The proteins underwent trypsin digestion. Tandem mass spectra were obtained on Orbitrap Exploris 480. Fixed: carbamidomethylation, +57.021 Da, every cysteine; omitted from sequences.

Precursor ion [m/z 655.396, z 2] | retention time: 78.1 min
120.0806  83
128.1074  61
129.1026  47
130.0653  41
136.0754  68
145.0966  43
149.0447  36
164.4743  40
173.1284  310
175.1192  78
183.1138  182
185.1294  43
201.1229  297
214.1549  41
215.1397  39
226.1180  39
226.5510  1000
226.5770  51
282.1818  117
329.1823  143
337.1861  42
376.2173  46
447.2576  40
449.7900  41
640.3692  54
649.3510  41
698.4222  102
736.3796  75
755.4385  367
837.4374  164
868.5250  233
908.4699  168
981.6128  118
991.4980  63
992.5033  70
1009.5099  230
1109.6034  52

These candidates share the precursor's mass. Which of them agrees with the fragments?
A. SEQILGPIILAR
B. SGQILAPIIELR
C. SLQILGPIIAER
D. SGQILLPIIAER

Answer: C

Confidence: very strong, 99%
Interpreted peaks:
a2: 173.1284
y1: 175.1192
b2-H2O: 183.1138
b2: 201.1229
b3: 329.1823
y6: 698.4222
y7: 755.4385
y8: 868.5250
y9: 981.6128